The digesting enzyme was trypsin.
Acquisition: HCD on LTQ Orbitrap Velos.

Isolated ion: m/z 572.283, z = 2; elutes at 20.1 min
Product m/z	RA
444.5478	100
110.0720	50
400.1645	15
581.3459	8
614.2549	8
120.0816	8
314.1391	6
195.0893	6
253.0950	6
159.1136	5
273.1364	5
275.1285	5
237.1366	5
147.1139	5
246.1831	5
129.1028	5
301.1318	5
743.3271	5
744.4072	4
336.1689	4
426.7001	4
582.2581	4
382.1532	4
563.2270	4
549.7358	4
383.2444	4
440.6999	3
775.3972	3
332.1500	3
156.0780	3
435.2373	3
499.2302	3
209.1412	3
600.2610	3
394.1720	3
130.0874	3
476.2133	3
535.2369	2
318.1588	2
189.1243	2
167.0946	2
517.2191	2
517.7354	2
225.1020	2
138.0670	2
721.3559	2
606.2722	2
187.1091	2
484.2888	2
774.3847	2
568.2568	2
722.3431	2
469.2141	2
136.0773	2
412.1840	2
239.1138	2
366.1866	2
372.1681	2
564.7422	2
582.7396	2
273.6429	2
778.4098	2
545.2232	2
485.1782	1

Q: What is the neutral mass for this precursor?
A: The value is 1142.551 Da, the product of (m/z − 1.00728) and 2.

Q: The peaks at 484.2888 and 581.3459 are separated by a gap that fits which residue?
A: Gap: 97.0571 | Match: proline (P) | Residue mass: 97.0528

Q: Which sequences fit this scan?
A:
#1 FDHYPTHVK (prob. 99%)

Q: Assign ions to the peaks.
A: imm. H = 110.0720 | imm. F = 120.0816 | y(1)-H2O = 129.1028 | y(1)-NH3 = 130.0874 | imm. Y = 136.0773 | y(1) = 147.1139 | y(2) = 246.1831 | internal PTH-H2O = 318.1588 | internal PTH = 336.1689 | a(3) = 372.1681 | b(3)-H2O = 382.1532 | y(3) = 383.2444 | b(3) = 400.1645 | internal PTHV = 435.2373 | b(7)-H2O(2+) = 440.6999 | y(4) = 484.2888 | b(8)(2+) = 499.2302 | a(4) = 535.2369 | b(4)-H2O = 545.2232 | b(4) = 563.2270 | y(5) = 581.3459 | b(6)-H2O = 743.3271 | y(6) = 744.4072

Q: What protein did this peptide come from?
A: Heme-binding protein (FQA18_01475, A0A558GF54), residues 364 to 372; it is shared, with other genes numbering 2.

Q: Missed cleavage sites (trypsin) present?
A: None.

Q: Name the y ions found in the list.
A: y1, y2, y3, y4, y5 and y6.